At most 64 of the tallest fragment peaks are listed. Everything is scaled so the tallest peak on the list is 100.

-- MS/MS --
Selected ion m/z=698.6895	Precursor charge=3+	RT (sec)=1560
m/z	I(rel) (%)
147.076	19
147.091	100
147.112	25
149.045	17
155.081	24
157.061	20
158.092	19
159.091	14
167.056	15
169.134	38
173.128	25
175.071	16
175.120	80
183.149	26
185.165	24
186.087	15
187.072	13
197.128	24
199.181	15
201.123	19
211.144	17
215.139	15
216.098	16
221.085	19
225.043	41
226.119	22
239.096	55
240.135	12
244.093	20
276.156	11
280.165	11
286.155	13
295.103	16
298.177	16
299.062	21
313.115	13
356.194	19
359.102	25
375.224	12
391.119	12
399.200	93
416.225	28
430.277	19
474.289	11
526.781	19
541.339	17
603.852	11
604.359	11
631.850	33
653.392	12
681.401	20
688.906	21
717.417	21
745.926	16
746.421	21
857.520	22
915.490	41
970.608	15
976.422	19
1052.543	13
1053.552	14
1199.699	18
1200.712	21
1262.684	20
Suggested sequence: SSSSGESPLPLHGLEADAALR
Posterior probability: 0.90
Precursor mass error: +3.7 ppm
Matched intensity: 25%
Bond coverage: 6 of 20
Protein: DNA-binding protein Fis / transcriptional regulator, Fis family (NITMOv2_0458, A0A0K2G7P6)
Position in protein: 2-22
Organism: Nitrospira moscoviensis
Neutral mass: 2093.047 Da
What each peak is: 175.120 (y1) | 430.277 (y4) | 915.490 (y9) | 1052.543 (y10) | 526.781 (y10²⁺) | 1262.684 (y12) | 631.850 (y12²⁺) | 175.071 (b2) | 158.092 (y1-NH3) | 157.061 (b2-H2O) | 244.093 (b3-H2O) | 147.076 (a2) | 280.165 (internal SPL-H2O) | 298.177 (internal SPL) | 1053.552 (y10 13C)

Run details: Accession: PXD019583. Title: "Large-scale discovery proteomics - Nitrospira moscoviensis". The analysed material came from Nitrospira moscoviensis. The sample: strain: M-1; genome: NZ_CP011801.1; material: cells; medium: NOB mineral salts medium with nitrite; setting: membrane bioreactor, steady state; extract: membrane protein fraction (DDM solubilised). The sample was digested using trypsin. Acquisition was done on Q Exactive.